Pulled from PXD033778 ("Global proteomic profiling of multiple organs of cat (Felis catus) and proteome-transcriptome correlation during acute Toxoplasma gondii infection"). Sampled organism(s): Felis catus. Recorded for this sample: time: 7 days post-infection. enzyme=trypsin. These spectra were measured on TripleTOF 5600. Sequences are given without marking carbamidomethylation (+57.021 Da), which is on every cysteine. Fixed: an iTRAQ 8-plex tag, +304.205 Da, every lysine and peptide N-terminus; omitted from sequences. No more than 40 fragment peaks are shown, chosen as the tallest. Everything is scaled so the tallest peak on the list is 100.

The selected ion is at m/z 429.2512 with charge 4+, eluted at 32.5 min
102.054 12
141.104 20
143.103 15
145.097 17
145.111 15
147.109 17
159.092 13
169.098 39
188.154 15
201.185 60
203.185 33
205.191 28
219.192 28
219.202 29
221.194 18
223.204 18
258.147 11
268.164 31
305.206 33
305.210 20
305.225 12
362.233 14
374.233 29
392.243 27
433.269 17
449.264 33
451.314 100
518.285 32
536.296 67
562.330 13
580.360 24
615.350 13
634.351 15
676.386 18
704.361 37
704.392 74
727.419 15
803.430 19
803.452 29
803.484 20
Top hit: SGSPAVLAFEK
Match confidence: 99%
Mods: only the fixed ones | Theoretical neutral mass: 1712.9922 Da | Mass error: -9.6 ppm | Intensity explained: 45% | Bonds covered: 8 of 10 | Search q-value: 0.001 | Protein: Nucleoporin 210 (NUP210, A0ABI7XEN2) | Taxon: Felis catus | Precursor neutral mass: 1712.976 Da | Stretches of unproven order: P4-A5, L7-A8
Interpreted peaks:
102.054 12 Imm-E
141.104 20 ?
143.103 15 ?
145.097 17 ?
145.111 15 ?
147.109 17 ?
159.092 13 ?
169.098 39 ?
188.154 15 ?
201.185 60 ?
203.185 33 ?
205.191 28 ?
219.192 28 ?
219.202 29 ?
221.194 18 ?
223.204 18 ?
258.147 11 ?
268.164 31 PAV internal
305.206 33 ?
305.210 20 tag ion
305.225 12 ?
362.233 14 ?
374.233 29 ?
392.243 27 b1+
433.269 17 ?
449.264 33 b2+
451.314 100 y1+
518.285 32 b3-H2O+
536.296 67 b3+
562.330 13 ?
580.360 24 y2+
615.350 13 ?
634.351 15 ?
676.386 18 a5+
704.361 37 ?
704.392 74 b5+
727.419 15 y3+
803.430 19 ?
803.452 29 b6+
803.484 20 ?